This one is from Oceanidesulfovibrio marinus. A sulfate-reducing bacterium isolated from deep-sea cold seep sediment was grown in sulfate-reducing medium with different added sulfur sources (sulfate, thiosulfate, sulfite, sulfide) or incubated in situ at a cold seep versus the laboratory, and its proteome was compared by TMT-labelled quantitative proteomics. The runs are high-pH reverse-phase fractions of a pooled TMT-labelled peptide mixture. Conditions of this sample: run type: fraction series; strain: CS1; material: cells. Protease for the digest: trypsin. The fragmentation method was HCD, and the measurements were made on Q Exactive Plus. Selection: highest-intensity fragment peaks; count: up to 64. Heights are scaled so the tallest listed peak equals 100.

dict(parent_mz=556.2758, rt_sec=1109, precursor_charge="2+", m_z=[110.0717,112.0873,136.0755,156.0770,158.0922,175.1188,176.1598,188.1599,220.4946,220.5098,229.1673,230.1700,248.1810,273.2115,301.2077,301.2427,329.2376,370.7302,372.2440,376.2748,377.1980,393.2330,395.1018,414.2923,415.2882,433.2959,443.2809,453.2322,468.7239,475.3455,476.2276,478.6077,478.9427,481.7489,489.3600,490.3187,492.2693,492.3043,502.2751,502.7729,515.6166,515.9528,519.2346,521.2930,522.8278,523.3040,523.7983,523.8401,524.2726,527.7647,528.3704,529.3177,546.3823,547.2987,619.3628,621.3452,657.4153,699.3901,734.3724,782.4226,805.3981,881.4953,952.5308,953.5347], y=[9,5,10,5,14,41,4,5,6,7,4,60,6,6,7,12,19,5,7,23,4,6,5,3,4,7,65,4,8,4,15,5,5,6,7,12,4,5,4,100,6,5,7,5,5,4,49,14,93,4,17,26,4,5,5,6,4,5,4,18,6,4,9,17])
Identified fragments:
immonium R-NH3 112.09
y1-NH3 158.09
y1 175.12
cleaved tag 230.17
a1 273.21
b1 301.21
b2 414.29
y4-CH4SO 519.23
precursor-CH4SO²⁺ 524.27
b3 529.32
Rank 1: [TMT6plex]-ALDTC[Carbamidomethyl]M[Oxidation]R
Match probability: 90%
Mods: a TMT 6/10/11-plex tag on the N-terminus, carbamidomethylation on C5 and oxidation on M6
Molecular formula: C41[13C]4H79N12[15N]O15S2
Theoretical neutral mass: 1110.5365 Da
Error: +0.5 ppm
Cleavages seen: 4 of 6
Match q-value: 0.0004
Source protein: Phosphoribosylamine--glycine ligase (purD, A0ABX6NHR4)